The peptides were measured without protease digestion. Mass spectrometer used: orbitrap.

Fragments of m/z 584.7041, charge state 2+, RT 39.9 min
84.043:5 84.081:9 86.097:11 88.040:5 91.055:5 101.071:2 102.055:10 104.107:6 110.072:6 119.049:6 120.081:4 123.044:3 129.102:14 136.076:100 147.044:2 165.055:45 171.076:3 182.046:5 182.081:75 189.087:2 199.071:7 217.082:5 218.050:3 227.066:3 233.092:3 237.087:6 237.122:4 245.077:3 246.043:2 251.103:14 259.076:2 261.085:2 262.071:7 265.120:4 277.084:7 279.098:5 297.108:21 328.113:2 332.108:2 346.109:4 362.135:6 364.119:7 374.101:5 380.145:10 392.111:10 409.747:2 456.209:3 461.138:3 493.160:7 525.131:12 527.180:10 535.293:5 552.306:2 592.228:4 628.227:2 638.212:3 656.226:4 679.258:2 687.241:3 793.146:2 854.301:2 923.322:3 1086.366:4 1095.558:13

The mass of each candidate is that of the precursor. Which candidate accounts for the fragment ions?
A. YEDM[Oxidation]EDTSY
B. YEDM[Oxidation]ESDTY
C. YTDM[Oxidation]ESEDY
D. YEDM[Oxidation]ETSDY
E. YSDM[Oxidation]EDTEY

Candidate C.

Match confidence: firm
Peak annotations: 136.076: imm Y; 182.081: y1; 297.108: y2; 527.180: b4; 392.111: int(DM[Oxidation]E); 380.145: b3; 102.055: imm E; 277.084: int(M[Oxidation]E); 364.119: int(TDM[Oxidation]); 199.071: int(TD-H2O); 493.160: int(TDM[Oxidation]E); 362.135: b3-H2O; 279.098: y2-H2O; 84.043: imm E-H2O; 88.040: imm D; 217.082: int(TD); 374.101: int(DM[Oxidation]E-H2O); 265.120: b2; 592.228: b5-CH4SO; 656.226: b5; 346.109: int(TDM[Oxidation]-H2O); 237.122: a2; 227.066: int(ED-H2O); 923.322: b8-CH4SO; 638.212: b5-H2O; 245.077: int(ED); 189.087: int(TD-CO); 332.108: int(SED); 628.227: a5; 259.076: int(M[Oxidation]E-H2O); 679.258: b6-CH4SO